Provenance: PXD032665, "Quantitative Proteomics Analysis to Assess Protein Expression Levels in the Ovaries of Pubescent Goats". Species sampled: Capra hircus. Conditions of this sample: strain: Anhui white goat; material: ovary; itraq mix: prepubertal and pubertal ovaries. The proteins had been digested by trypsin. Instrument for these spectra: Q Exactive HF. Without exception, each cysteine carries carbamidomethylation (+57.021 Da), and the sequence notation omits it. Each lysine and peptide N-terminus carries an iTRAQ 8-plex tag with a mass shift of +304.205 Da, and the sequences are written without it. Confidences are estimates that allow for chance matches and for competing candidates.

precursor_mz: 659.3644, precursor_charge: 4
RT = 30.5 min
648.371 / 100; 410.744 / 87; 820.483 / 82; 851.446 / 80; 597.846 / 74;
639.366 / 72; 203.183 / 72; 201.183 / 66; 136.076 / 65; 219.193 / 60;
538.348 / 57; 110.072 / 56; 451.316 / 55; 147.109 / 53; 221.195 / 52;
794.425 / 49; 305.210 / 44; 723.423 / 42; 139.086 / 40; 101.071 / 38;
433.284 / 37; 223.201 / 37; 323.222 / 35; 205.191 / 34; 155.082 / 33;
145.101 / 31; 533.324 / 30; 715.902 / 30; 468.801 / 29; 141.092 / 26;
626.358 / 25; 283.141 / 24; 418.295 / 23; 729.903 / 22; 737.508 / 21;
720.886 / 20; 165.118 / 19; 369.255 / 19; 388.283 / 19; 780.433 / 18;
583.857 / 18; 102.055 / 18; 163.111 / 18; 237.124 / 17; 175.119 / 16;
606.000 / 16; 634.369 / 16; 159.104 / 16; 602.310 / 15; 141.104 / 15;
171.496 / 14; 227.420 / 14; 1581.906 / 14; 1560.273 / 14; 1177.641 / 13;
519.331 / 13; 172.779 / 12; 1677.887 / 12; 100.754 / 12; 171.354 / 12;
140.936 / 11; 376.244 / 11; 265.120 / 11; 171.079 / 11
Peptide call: KQAEETYENIPGQSK (99%)
Error: -5.5 ppm; Intensity explained: 53%; Bonds covered: 13 of 14
Annotation: 451.316: y1, 538.348: y2, 723.423: y4, 820.483: y5, 410.744: y5^2+, 720.886: y10^2+, 737.508: b1, 369.255: b1^2+, 433.284: b2^2+, 468.801: b3^2+, 533.324: b4^2+, 597.846: b5^2+, 648.371: b6^2+, 729.903: b7^2+, 794.425: b8^2+, 851.446: b9^2+, 1177.641: b5-NH3, 639.366: b6-H2O^2+, 155.082: internal-PG, 283.141: internal-PGQ, 101.071: imm. Q, 102.055: imm. E, 136.076: imm. Y, 305.210: whole tag